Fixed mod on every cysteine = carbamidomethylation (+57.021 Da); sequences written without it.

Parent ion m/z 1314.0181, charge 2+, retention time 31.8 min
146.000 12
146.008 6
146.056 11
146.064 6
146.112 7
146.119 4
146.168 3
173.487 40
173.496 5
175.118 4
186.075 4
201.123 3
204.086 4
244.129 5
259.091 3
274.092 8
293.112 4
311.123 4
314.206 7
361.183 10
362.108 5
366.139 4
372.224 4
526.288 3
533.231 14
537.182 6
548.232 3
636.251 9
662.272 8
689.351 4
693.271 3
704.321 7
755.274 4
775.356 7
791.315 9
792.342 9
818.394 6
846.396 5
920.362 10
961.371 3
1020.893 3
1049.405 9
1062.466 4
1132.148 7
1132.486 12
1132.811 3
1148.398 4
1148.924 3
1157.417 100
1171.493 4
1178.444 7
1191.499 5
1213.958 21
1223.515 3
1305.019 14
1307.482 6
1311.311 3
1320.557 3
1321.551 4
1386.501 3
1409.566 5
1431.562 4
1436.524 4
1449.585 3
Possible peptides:
1. SLLPDYEDEEEEEEEEEGDGER (0.99)
Modified residues: none; Calculated monoisotopic mass: 2626.0202 Da; Precursor mass error: +0.5 ppm; Intensity explained: 55%; Backbone bonds with an ion: 16 of 21; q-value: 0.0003; Protein: Zinc finger protein 830 (ZNF830, Q96NB3); Residues: 154-175; Protein's organism: Homo sapiens; Precursor neutral mass: 2626.022 Da; Termini: one end was not made by the enzyme; Order not shown by the fragments: S1-L2, P4-D5, D8-E9, G18-D19, G20-E21
Marked peaks: y(1) 175.118 | y(3) 361.183 | y(5) 533.231 | y(6) 662.272 | y(7) 791.315 | y(8) 920.362 | y(9) 1049.405 | y(10) 1178.444 | y(11) 1307.482 | y(12) 1436.524 | y(19)++ 1157.417 | y(20)++ 1213.958 | b(2) 201.123 | b(3) 314.206 | b(5) 526.288 | b(6) 689.351 | b(7) 818.394 | b(9) 1062.466 | b(10) 1191.499 | b(11) 1320.557 | b(12) 1449.585 | y(19)-H2O++ 1148.398 | b(12)-H2O 1431.562 | precursor-H2O++ 1305.019 | internal EE 259.091 | internal YE 293.112 | internal YEDE 537.182 | b(11) isotope 1321.551

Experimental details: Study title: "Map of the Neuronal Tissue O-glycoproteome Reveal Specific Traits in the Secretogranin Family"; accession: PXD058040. Organism(s): Homo sapiens. Sample conditions: strain: SH-SY5Y; material: conditioned culture medium (secretome); genotype: wild type; medium: serum-free RPMI. Protease: trypsin. Fragmentation: HCD; instrument: Orbitrap Fusion.